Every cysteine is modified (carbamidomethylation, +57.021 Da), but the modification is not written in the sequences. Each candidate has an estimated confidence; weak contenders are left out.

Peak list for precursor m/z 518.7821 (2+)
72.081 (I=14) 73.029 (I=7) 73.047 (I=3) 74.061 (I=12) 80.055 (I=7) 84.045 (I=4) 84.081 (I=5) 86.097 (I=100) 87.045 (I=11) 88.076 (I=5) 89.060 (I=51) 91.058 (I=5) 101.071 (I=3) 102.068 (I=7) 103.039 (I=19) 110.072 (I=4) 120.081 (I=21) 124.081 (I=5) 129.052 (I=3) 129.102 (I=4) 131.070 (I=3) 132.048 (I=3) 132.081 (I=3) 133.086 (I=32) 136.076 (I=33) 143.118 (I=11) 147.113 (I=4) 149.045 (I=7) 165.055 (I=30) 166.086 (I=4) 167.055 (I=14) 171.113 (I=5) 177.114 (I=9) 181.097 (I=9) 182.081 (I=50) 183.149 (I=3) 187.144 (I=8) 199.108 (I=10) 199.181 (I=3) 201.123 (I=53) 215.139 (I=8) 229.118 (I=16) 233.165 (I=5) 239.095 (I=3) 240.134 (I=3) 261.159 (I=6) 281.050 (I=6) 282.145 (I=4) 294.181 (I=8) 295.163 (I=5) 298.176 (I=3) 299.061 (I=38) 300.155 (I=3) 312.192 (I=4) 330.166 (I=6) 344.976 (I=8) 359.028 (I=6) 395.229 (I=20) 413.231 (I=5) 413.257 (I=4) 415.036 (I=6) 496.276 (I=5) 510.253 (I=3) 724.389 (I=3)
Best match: DITPTLTLY
Posterior probability: 30%
Precursor neutral mass: 1035.550 Da
Ions assigned: Imm-T (74.06), Imm-L/I (86.10), Imm-Y (136.08), y1 (182.08), a2 (201.12), b2 (229.12), int(TPT-H2O) (282.15), int(ITP-H2O) (294.18), y2 (295.16), int(TPT) (300.16), int(ITP) (312.19), b3 (330.17), b5-H2O (510.25), b7-H2O (724.39)

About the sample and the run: Recorded for this sample: genotype: wild type; material: lung. The peptides result from digestion with trypsin. Fragmented by HCD.